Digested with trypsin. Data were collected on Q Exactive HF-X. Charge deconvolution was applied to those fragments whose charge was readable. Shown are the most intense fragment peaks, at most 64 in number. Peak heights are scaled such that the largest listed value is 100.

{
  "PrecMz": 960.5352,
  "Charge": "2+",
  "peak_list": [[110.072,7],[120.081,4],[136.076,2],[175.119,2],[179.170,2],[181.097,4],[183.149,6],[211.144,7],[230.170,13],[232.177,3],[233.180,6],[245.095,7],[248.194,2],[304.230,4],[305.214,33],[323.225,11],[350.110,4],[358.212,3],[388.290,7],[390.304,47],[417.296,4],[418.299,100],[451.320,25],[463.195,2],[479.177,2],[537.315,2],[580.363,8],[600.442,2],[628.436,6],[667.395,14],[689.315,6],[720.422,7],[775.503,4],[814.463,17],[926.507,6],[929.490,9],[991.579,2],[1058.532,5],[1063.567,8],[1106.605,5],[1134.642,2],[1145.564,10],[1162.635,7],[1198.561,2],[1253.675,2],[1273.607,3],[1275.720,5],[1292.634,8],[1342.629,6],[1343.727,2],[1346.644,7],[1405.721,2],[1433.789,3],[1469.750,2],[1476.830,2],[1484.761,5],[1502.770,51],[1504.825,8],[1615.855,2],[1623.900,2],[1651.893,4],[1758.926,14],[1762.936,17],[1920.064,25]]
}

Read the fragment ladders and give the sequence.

Since the precursor at m/z 960.5352 has charge 2+, its neutral mass is 1919.056 Da.

For the y series, read from the C-terminus and start from water plus a proton (19.018):
y1 451.320: +432.302 = K(+304.21)
y2 580.363: +129.043 = E
y3 667.395: +87.032 = S
y4 814.463: +147.068 = F
y5 929.490: +115.027 = D
y6 1058.532: +129.042 = E
y7 1145.564: +87.032 = S
y8 1292.634: +147.070 = F
y9 1405.721: +113.087 = L/I
y10 1502.770: +97.049 = P
Gap from the last y ion to MH+: 417.29 = L/I with the terminal +304.21

b ladder, read from the N-terminal end, beginning with a proton (1.007):
b1 418.299: +417.292 = L/I with the terminal +304.21
b3 628.436: +210.137 = possibly L/I + P
b4 775.503: +147.067 = F
b6 991.579: +216.076 = possibly D + T, or E + S
b7 1106.605: +115.026 = D
b8 1253.675: +147.070 = F
b10 1469.750: +216.075 = possibly D + T, or E + S
Difference between MH+ less water and the last b ion: 432.30 = K(+304.21)

Peptide match [+304.2071]-IPLFSEDFSEK[+304.2071]; calc. mass 1919.054 Da. These steps cannot tell L from I.

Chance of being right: 99%
Matched peaks: 418.299 b1; 1502.770 y10; 390.304 a1; 305.214 tag ion; 451.320 y1; 1920.064 precursor; 814.463 y4; 667.395 y3; 1145.564 y7; 929.490 y5; 1292.634 y8; 580.363 y2; 211.144 internal PL; 628.436 b3; 183.149 internal PL-CO; 689.315 internal PLFSED; 1106.605 b7; 1058.532 y6; 1484.761 y10-H2O; 775.503 b4; 120.081 F immonium; 358.212 internal PLF; 1405.721 y9; 991.579 b6; 1469.750 b10; 1253.675 b8; 479.177 internal FSED; 600.442 a3